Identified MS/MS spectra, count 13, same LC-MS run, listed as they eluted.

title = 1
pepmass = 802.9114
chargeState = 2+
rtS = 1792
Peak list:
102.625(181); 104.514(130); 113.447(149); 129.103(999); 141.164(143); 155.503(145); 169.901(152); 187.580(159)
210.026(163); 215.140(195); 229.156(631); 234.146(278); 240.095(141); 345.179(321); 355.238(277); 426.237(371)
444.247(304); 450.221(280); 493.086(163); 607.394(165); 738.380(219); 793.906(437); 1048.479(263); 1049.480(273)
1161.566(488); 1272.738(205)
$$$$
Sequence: ESKVINEQNISESK
Confidence: 90%
Fragment annotation: 234.146 (y2) | 450.221 (y4) | 1048.479 (y9) | 1161.566 (y10) | 738.380 (y13^2) | 345.179 (b3) | 444.247 (b4) | 129.103 (y1-H2O) | 426.237 (b4-H2O) | 793.906 (prec-H2O^2) | 1049.480 (y9+i)

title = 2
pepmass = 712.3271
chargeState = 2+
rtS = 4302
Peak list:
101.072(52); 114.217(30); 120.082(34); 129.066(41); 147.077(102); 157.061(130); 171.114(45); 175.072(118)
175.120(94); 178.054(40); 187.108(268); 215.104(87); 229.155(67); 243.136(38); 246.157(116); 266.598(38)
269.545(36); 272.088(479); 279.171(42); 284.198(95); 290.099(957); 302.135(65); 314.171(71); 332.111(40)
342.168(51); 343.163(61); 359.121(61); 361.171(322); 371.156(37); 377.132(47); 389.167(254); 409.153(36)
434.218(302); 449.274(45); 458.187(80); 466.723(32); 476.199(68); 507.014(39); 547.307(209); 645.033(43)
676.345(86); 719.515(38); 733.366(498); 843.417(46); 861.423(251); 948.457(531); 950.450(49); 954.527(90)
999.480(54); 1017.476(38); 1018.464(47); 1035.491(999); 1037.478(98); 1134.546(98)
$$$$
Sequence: SSDVSSQGEIGMAR
Confidence: 99%
Fragment annotation: 175.120 (y1) | 246.157 (y2) | 434.218 (y4) | 547.307 (y5) | 676.345 (y6) | 733.366 (y7) | 861.423 (y8) | 948.457 (y9) | 1035.491 (y10) | 175.072 (b2) | 290.099 (b3) | 389.167 (b4) | 476.199 (b5) | 843.417 (y8-H2O) | 1017.476 (y10-H2O) | 1018.464 (y10-NH3) | 157.061 (b2-H2O) | 272.088 (b3-H2O) | 371.156 (b4-H2O) | 458.187 (b5-H2O) | 147.077 (a2) | 361.171 (a4) | 171.114 (int(IG)) | 187.108 (int(VS)) | 215.104 (int(DV)) | 243.136 (int(EI)) | 302.135 (int(SDV)) | 101.072 (imm(Q))

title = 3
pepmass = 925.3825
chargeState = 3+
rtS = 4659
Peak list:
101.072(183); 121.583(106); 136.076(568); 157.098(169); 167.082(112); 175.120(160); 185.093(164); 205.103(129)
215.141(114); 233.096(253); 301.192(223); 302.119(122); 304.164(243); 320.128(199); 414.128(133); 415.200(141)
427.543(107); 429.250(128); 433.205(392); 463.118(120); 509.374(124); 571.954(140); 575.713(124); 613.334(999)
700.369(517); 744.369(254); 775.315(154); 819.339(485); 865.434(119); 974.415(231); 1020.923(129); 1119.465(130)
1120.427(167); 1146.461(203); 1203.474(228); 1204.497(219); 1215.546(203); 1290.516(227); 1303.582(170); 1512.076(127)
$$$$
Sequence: MYQGGAGGAEGSAPSYSGGDDDMPSGAGPK
Confidence: 90%
Fragment annotation: 301.192 (y3) | 429.250 (y5) | 613.334 (y7) | 744.369 (y8) | 974.415 (y10) | 1146.461 (y12) | 1203.474 (y13) | 1290.516 (y14) | 819.339 (y17^2) | 1119.465 (y25^2) | 775.315 (b9-H2O) | 1120.427 (b13-NH3) | 157.098 (int(PS-CO)) | 167.082 (int(PS-H2O)) | 185.093 (int(PS)) | 101.072 (imm(Q)) | 136.076 (imm(Y))

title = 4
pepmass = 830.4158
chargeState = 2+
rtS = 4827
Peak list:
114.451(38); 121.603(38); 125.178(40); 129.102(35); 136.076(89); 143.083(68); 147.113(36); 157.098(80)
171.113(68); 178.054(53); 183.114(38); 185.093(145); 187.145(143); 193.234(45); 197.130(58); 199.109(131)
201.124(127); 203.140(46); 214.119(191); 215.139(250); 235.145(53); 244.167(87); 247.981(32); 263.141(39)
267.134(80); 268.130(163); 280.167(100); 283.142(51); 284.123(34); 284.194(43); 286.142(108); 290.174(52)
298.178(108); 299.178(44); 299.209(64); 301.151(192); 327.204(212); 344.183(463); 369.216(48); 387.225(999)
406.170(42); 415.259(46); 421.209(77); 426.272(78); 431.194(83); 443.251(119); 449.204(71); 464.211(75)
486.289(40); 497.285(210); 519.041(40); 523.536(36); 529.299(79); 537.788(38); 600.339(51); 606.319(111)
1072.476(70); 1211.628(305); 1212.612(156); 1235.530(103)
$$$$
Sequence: TPSYPGGESALAPSTPK
Confidence: 90%
Fragment annotation: 147.113 (y1) | 244.167 (y2) | 529.299 (y5) | 600.339 (y6) | 1211.628 (y13) | 606.319 (y13^2) | 199.109 (b2) | 286.142 (b3) | 449.204 (b4) | 129.102 (y1-H2O) | 327.204 (y3-H2O) | 268.130 (b3-H2O) | 431.194 (b4-H2O) | 171.113 (a2) | 421.209 (a4) | 369.216 (int(LAPS)) | 136.076 (imm(Y))

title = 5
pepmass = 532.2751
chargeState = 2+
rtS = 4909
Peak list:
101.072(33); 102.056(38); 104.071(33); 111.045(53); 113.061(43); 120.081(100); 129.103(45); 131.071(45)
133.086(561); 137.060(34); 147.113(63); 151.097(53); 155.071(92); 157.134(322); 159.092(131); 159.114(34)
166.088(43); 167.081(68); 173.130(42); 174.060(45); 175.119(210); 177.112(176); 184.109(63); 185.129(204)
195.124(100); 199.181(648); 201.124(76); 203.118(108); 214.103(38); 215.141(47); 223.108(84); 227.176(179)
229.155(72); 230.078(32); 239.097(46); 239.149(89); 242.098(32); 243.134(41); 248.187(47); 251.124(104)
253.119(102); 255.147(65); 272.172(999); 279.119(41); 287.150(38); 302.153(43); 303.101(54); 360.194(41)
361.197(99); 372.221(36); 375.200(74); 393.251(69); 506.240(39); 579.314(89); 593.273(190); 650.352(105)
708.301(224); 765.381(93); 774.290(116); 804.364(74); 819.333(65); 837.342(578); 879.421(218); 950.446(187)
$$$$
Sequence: LANDAGEFVK
Confidence: 99%
Fragment annotation: 147.113 (y1) | 393.251 (y3) | 579.314 (y5) | 650.352 (y6) | 765.381 (y7) | 879.421 (y8) | 185.129 (b2) | 129.103 (y1-H2O) | 229.155 (y2-NH3) | 157.134 (a2) | 102.056 (imm(E)) | 120.081 (imm(F))
Apparently also in the isolation window: LLEDSMAER, charge 2, m/z 532.26; its peaks: 175.119 (y1) | 227.176 (b2) | 375.200 (y3) | 506.240 (y4) | 593.273 (y5) | 708.301 (y6) | 837.342 (y7)

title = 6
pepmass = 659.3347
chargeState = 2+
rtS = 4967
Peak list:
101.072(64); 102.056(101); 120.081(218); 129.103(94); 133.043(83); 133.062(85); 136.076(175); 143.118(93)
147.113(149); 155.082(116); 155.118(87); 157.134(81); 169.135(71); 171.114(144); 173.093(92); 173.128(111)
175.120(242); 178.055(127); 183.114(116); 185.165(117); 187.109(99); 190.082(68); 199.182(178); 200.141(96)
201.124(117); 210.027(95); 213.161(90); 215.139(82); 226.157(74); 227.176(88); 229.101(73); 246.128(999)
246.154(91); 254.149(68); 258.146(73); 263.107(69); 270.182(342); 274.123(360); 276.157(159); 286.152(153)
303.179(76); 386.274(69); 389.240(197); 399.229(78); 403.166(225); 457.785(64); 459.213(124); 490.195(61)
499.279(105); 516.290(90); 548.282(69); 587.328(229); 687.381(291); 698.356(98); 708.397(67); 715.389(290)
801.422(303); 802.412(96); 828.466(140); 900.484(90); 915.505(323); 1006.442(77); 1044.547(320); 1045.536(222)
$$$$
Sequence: C(cam)LESLQANVQR
Confidence: 99%
Fragment annotation: 175.120 (y1) | 303.179 (y2) | 516.290 (y4) | 587.328 (y5) | 715.389 (y6) | 828.466 (y7) | 915.505 (y8) | 1044.547 (y9) | 274.123 (b2) | 403.166 (b3) | 490.195 (b4) | 286.152 (y2-NH3) | 698.356 (y6-NH3) | 133.043 (a1) | 246.128 (a2) | 101.072 (imm(Q)) | 102.056 (imm(E))

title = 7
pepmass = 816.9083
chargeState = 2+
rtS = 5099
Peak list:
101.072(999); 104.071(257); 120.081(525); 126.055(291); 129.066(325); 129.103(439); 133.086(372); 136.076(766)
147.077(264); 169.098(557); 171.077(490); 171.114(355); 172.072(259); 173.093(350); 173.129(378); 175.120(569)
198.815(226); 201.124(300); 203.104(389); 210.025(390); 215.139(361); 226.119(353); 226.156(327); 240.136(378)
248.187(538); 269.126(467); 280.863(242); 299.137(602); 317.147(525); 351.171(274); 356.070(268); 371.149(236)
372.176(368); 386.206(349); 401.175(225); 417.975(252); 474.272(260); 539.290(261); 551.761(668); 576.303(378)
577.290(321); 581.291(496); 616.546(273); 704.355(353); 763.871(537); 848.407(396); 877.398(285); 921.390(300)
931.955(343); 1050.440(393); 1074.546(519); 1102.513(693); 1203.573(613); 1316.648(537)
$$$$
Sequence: STQLEEQLQTAEQK
Confidence: 90%
Fragment annotation: 576.303 (y5) | 704.355 (y6) | 1074.546 (y9) | 1203.573 (y10) | 1316.648 (y11) | 317.147 (b3) | 129.103 (y1-H2O) | 386.206 (y3-H2O) | 171.077 (b2-H2O) | 299.137 (b3-H2O) | 101.072 (imm(Q))

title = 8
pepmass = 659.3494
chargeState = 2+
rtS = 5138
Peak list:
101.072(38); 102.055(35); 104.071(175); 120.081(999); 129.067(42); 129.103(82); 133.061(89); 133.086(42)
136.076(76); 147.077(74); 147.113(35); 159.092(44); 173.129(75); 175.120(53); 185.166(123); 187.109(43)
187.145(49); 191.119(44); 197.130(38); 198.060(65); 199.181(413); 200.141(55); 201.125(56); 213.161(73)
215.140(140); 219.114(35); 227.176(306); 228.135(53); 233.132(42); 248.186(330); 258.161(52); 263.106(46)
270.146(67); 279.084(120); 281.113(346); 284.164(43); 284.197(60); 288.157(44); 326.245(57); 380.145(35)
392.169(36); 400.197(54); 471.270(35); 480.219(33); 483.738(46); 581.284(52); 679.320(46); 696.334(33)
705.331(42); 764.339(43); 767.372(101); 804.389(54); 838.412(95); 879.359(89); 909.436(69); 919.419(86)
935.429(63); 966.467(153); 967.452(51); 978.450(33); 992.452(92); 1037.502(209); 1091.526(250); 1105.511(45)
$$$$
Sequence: IIVLDEDGTQSK
Confidence: 90%
Fragment annotation: 147.113 (y1) | 764.339 (y7) | 879.359 (y8) | 992.452 (y9) | 1091.526 (y10) | 227.176 (b2) | 326.245 (b3) | 129.103 (y1-H2O) | 199.181 (a2) | 101.072 (imm(Q)) | 102.055 (imm(E))

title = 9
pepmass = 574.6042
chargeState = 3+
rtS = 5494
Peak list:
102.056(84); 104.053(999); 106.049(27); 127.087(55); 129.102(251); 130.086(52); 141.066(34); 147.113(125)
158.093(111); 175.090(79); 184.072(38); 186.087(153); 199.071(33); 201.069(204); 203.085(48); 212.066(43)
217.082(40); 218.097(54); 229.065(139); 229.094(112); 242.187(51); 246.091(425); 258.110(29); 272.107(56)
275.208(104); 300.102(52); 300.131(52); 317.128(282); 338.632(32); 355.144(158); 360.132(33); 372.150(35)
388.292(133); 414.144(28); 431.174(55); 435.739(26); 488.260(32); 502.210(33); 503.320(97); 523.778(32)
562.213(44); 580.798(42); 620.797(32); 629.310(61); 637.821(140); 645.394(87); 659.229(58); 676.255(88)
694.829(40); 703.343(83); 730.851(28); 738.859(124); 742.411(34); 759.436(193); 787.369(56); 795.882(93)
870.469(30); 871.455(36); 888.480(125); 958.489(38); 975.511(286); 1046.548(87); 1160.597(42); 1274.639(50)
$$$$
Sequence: MNAMNNASENAADLKK
Confidence: 99%
Fragment annotation: 147.113 (y1) | 275.208 (y2) | 388.292 (y3) | 503.320 (y4) | 645.394 (y6) | 759.436 (y7) | 888.480 (y8) | 975.511 (y9) | 488.260 (y9^2) | 1046.548 (y10) | 523.778 (y10^2) | 1160.597 (y11) | 580.798 (y11^2) | 1274.639 (y12) | 637.821 (y12^2) | 703.343 (y13^2) | 738.859 (y14^2) | 795.882 (y15^2) | 246.091 (b2) | 317.128 (b3) | 562.213 (b5) | 676.255 (b6) | 129.102 (y1-H2O) | 130.086 (y1-NH3) | 742.411 (y7-NH3) | 870.469 (y8-H2O) | 871.455 (y8-NH3) | 435.739 (y8-H2O^2) | 958.489 (y9-NH3) | 629.310 (y12-NH3^2) | 694.829 (y13-NH3^2) | 787.369 (y15-NH3^2) | 229.065 (b2-NH3) | 300.102 (b3-NH3) | 659.229 (b6-NH3) | 218.097 (a2) | 158.093 (int(NA-CO)) | 175.090 (int(AM-CO)) | 186.087 (int(NA)) | 199.071 (int(SE-H2O)) | 203.085 (int(AM)) | 217.082 (int(SE)) | 229.094 (int(NN)) | 242.187 (int(LK)) | 258.110 (int(AAD)) | 300.131 (int(NNA)) | 360.132 (int(MNN)) | 372.150 (int(NAAD)) | 431.174 (int(NAMN)) | 102.056 (imm(E)) | 104.053 (imm(M))

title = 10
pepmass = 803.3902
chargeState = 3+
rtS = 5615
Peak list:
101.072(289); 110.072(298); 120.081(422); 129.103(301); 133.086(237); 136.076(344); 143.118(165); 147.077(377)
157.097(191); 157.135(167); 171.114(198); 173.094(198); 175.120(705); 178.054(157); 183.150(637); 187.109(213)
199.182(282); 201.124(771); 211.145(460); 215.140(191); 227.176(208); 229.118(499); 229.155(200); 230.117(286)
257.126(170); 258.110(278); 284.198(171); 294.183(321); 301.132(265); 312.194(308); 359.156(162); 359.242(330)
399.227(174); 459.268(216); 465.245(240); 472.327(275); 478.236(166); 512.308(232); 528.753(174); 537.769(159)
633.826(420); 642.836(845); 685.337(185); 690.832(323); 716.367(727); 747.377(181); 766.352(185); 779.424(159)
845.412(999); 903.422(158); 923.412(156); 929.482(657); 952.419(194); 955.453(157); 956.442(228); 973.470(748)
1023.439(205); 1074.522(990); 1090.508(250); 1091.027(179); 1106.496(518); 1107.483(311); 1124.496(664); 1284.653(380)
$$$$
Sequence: VEGNSAAHGEATPLTQENNEALR
Confidence: 99%
Fragment annotation: 175.120 (y1) | 359.242 (y3) | 716.367 (y6) | 845.412 (y7) | 973.470 (y8) | 1074.522 (y9) | 537.769 (y9^2) | 1284.653 (y11) | 642.836 (y11^2) | 1090.508 (y21^2) | 229.118 (b2) | 766.352 (b8) | 952.419 (b10) | 1023.439 (b11) | 1124.496 (b12) | 955.453 (y8-H2O) | 956.442 (y8-NH3) | 478.236 (y8-H2O^2) | 528.753 (y9-H2O^2) | 633.826 (y11-H2O^2) | 1106.496 (b12-H2O) | 1107.483 (b12-NH3) | 201.124 (a2) | 173.094 (int(AT)) | 183.150 (int(PL-CO)) | 211.145 (int(PL)) | 215.140 (int(LT)) | 258.110 (int(QE)) | 294.183 (int(TPL-H2O)) | 312.194 (int(TPL)) | 359.156 (int(TQE)) | 101.072 (imm(Q)) | 110.072 (imm(H))

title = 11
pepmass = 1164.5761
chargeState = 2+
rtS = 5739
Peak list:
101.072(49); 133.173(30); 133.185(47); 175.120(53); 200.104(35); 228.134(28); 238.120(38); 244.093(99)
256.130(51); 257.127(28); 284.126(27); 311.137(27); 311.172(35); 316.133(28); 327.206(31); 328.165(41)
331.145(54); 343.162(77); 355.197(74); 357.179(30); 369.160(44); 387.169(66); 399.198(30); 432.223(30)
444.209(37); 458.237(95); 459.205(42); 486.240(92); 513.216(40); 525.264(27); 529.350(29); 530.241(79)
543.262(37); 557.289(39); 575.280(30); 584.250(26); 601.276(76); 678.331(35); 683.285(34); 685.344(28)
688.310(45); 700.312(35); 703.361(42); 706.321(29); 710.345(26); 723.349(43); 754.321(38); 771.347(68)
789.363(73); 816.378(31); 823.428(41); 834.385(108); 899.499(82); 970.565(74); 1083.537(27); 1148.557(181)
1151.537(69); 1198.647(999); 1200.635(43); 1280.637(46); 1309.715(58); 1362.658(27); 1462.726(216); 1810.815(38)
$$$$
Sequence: MAQQAASTPADQLANLTLNEVAA
Confidence: 90%
Fragment annotation: 331.145 (b3) | 459.205 (b4) | 530.241 (b5) | 601.276 (b6) | 688.310 (b7) | 789.363 (b8) | 513.216 (b5-NH3) | 584.250 (b6-NH3) | 771.347 (b8-H2O) | 101.072 (imm(Q))

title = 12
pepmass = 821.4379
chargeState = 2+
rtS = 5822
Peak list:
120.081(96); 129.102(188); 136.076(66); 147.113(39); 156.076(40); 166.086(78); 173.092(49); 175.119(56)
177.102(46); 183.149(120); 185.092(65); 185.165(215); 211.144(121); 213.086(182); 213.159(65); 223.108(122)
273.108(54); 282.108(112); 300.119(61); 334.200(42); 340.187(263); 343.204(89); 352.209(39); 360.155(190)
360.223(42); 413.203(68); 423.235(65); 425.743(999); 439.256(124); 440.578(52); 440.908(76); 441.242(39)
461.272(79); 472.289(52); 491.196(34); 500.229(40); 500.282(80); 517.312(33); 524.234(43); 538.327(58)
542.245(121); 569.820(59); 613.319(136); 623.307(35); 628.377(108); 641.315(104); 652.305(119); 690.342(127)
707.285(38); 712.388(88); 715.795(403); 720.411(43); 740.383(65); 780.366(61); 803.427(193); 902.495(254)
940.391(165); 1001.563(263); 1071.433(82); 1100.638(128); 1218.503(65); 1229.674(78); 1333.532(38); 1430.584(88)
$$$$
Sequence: DSPLEVVVINDTGGVK
Confidence: 99%
Fragment annotation: 147.113 (y1) | 360.223 (y4) | 461.272 (y5) | 690.342 (y7) | 803.427 (y8) | 902.495 (y9) | 1001.563 (y10) | 1100.638 (y11) | 1229.674 (y12) | 720.411 (y14^2) | 300.119 (b3) | 413.203 (b4) | 542.245 (b5) | 641.315 (b6) | 740.383 (b7) | 129.102 (y1-H2O) | 282.108 (b3-H2O) | 524.234 (b5-H2O) | 623.307 (b6-H2O) | 613.319 (a6) | 712.388 (a7) | 340.187 (int(PLE)) | 439.256 (int(PLEV)) | 538.327 (int(PLEVV))
Apparently also in the isolation window: VIPDFMC(cam)QGGDFTR, charge 2, m/z 821.87; its peaks: 175.119 (y1) | 213.159 (b2) | 423.235 (y3) | 652.305 (y6) | 780.366 (y7) | 940.391 (y8) | 1071.433 (y9) | 1218.503 (y10) | 1333.532 (y11) | 1430.584 (y12)

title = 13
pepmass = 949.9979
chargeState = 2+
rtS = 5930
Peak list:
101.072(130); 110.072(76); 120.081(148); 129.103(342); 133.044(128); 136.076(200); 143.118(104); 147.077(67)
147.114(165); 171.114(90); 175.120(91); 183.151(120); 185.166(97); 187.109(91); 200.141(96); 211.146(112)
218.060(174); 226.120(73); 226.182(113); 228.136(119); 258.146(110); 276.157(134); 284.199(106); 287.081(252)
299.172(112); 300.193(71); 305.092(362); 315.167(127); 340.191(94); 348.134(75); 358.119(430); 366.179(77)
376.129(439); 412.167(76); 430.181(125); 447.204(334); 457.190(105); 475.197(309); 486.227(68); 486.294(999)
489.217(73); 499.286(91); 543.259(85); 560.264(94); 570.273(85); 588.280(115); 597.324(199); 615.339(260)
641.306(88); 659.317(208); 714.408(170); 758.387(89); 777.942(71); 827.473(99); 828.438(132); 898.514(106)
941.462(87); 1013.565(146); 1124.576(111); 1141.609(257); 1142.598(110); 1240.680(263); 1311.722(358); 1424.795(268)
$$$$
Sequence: C(cam)GSAVLAVQDALVEPLEK
Confidence: 99%
Fragment annotation: 147.114 (y1) | 276.157 (y2) | 486.294 (y4) | 615.339 (y5) | 714.408 (y6) | 827.473 (y7) | 898.514 (y8) | 1013.565 (y9) | 1141.609 (y10) | 1240.680 (y11) | 1311.722 (y12) | 1424.795 (y13) | 218.060 (b2) | 305.092 (b3) | 376.129 (b4) | 475.197 (b5) | 588.280 (b6) | 659.317 (b7) | 758.387 (b8) | 129.103 (y1-H2O) | 258.146 (y2-H2O) | 597.324 (y5-H2O) | 1124.576 (y10-NH3) | 287.081 (b3-H2O) | 358.119 (b4-H2O) | 457.190 (b5-H2O) | 570.273 (b6-H2O) | 641.306 (b7-H2O) | 133.044 (a1) | 348.134 (a4) | 447.204 (a5) | 143.118 (int(AV-CO)) | 171.114 (int(AV)) | 183.151 (int(PL-CO)) | 200.141 (int(VQ-CO)) | 211.146 (int(PL)) | 228.136 (int(VQ)) | 284.199 (int(AVL)) | 299.172 (int(AVQ)) | 315.167 (int(GSAV)) | 101.072 (imm(Q))

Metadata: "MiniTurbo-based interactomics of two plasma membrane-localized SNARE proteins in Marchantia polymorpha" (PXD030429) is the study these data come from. The analysed material came from Marchantia polymorpha. Streptavidin or Myc-Trap pulldown, on-bead trypsin digestion, stage-tip desalting; nanoLC C18 (EASY-nLC) coupled to Q Exactive (Plus), DDA Top10/Top15 HCD. The proteins underwent trypsin digestion. Acquired on Q Exactive with HCD.